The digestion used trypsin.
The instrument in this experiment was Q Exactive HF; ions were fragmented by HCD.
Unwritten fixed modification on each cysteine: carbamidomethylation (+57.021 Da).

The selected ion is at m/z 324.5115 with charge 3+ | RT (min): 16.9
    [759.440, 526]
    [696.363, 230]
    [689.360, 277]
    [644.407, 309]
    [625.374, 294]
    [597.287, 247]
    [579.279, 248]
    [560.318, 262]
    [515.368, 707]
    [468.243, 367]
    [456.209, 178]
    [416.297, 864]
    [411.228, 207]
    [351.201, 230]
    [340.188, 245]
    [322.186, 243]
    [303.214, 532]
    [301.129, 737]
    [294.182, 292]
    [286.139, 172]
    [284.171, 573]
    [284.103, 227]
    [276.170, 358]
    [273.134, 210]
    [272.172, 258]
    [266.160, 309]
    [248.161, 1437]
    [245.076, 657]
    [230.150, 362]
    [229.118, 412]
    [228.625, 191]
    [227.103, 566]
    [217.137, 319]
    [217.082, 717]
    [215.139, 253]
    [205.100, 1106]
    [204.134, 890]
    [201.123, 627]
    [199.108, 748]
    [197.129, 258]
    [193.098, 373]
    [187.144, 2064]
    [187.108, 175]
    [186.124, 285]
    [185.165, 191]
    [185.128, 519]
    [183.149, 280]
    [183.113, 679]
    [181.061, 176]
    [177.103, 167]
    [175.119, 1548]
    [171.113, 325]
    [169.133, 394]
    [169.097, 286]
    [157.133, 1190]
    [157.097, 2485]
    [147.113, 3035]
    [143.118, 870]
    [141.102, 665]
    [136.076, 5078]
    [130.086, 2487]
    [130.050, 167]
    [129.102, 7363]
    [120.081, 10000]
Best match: FKVEGYTK - high
PTMs: none | Explained intensity: 56% | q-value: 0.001
Fragment matches: 120.081 F immonium | 129.102 y1-18 | 136.076 Y immonium | 147.113 y1 | 130.086 y1-17 | 248.161 y2 | 201.123 int. VE-28 | 229.118 int. VE | 468.243 y4 | 230.150 y2-18 | 276.170 b2 | 579.279 y5-18 | 597.287 y5 | 696.363 y6 | 411.228 y3 | 286.139 int. VEG